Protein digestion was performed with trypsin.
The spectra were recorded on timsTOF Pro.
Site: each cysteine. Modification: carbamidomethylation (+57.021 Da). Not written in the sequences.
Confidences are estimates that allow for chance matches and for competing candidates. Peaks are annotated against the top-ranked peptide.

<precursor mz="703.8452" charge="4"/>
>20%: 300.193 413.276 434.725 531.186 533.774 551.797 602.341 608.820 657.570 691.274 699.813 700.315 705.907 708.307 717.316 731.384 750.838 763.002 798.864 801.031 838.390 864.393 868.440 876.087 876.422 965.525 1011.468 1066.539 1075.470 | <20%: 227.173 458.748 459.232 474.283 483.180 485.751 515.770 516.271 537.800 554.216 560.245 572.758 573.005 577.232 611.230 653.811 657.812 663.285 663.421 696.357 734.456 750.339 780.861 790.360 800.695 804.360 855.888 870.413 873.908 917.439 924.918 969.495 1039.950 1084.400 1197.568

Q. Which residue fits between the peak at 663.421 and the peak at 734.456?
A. A difference of 71.035 is observed; it matches alanine (A), residue mass 71.037.

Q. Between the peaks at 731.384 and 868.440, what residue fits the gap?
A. Measured gap 137.056 versus residue mass 137.059: a match to histidine (H).

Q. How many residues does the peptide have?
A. 24 residues long.

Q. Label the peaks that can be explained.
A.
y13²⁺	798.864
y8²⁺	533.774
y5	731.384
y19³⁺	763.002
y8	1066.539
y22³⁺ 13C	876.422
int PTGCD	531.186
y6	868.440
y4	602.341
y20³⁺ 13C	801.031
b3	300.193
b9	965.525
b4	413.276
b11²⁺	608.820
b10²⁺	551.797
y22³⁺	876.087
y21³⁺	838.390
y12²⁺ 13C	750.838
y11²⁺ 13C	700.315
y11²⁺	699.813
y6²⁺	434.725
y18³⁺	717.316
y18²⁺	1075.470
y20³⁺	800.695
b7	734.456
y12²⁺	750.339
y3	474.283
y14²⁺	855.888
b6	663.421
y13-NH3²⁺	790.360
y17²⁺	1039.950
y7	969.495
b16²⁺	873.908
int CAHN	483.180

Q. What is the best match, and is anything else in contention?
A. SVIILHACAHNPTGCDPTHEQWIR
ID confidence: almost certain

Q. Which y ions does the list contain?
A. y3, y4, y5, y6, y7, y8, y11, y12, y13, y14, y17, y18, y19, y20, y21 and y22.

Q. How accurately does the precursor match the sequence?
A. Calculation gives m/z 703.8406, hence an error of +6.5 ppm.

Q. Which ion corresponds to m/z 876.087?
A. The peak at m/z 876.087 is the ion y22³⁺, which here means the last 22 residues (IILHACAHNPTGCDPTHEQWIR), charge 3+.